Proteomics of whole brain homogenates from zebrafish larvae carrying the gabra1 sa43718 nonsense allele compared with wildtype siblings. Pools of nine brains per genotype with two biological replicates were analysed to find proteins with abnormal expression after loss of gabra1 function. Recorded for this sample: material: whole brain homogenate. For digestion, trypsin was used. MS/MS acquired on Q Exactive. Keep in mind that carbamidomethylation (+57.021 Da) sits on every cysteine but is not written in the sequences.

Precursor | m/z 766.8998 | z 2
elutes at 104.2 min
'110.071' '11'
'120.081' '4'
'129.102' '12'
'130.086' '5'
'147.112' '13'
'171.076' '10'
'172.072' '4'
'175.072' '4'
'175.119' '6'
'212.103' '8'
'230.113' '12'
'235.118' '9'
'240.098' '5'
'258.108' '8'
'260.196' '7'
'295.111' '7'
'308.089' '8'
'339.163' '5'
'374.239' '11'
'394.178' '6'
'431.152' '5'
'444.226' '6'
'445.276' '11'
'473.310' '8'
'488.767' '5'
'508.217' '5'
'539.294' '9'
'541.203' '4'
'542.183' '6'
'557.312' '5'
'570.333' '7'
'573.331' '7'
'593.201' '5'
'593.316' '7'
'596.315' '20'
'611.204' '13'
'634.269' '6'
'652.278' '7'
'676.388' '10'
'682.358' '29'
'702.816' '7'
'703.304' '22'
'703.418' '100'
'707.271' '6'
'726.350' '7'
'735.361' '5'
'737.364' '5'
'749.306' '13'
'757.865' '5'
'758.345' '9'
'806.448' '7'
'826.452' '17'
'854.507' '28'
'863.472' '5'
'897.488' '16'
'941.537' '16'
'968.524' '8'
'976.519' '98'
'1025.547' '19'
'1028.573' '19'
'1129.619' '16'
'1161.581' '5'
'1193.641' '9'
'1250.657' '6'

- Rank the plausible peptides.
  1. SSTQTSSPALQGQIK (firm, 99%)

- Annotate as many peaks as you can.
  129.102 -> y1-H2O, 130.086 -> y1-NH3, 147.112 -> y1, 175.072 -> b2, 258.108 -> b3-H2O, 260.196 -> y2, 445.276 -> y4, 573.331 -> y5, 854.507 -> y8, 941.537 -> y9, 1028.573 -> y10, 1129.619 -> y11

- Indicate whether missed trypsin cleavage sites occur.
  None.

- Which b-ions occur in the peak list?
  b2.